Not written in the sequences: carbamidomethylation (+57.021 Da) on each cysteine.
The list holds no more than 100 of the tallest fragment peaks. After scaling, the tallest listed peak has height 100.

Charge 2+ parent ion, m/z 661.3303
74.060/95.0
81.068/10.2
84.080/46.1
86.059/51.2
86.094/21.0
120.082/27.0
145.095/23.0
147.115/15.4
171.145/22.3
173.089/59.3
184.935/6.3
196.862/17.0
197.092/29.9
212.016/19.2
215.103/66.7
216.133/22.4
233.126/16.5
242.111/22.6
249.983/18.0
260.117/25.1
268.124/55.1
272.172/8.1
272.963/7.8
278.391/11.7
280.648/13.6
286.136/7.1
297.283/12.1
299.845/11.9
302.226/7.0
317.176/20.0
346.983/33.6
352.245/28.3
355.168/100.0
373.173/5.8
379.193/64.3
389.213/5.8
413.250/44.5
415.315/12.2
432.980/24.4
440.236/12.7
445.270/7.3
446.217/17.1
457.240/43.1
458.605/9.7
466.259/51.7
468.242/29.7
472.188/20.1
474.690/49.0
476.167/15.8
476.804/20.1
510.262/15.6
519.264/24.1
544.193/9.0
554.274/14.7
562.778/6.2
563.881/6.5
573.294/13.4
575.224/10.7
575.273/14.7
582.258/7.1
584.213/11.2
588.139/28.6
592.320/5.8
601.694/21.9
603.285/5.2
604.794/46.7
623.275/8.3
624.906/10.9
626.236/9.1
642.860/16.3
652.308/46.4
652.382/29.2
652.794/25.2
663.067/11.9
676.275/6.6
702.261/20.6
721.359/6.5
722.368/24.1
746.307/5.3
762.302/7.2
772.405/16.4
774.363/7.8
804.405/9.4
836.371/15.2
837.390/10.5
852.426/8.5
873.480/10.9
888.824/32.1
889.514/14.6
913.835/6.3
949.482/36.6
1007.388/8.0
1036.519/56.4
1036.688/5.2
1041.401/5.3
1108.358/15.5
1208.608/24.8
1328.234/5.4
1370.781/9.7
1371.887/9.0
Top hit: (ac)-ATASLDEETSKK, 0.99
Modified residues: acetylation on the N-terminus; Elemental formula: C54H92N14O24; Calculated mass: 1320.6409 Da; Matched intensity: 34%; Bond coverage: 7 of 11; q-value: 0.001; Neutral mass: 1320.646 Da
Peak identities:
ion	m/z
immonium T	74.06
immonium K-NH3	84.08
a1	86.06
immonium L/I	86.09
y1	147.12
b2-H2O	197.09
b2	215.10
b3-H2O	268.12
b3	286.14
b4-H2O	355.17
b4	373.17
y4-H2O	445.27
b5-H2O	468.24
y10^2	554.27
y5	592.32
y11^2	604.79
y6	721.36
y8	949.48
y9	1036.52
y11	1208.61

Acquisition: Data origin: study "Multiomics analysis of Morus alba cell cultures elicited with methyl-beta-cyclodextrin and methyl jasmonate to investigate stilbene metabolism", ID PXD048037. The biological material was derived from Morus alba. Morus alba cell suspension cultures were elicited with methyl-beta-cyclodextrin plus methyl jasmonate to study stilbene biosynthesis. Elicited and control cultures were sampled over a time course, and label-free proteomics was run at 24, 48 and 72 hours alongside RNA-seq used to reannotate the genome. Sample conditions: material: suspension culture cells; extract: total protein, phenol extraction, tryptic digest. Cleavage enzyme: trypsin. Instrument used: 6550 iFunnel Q-TOF LC/MS. Fragmentation used: CID.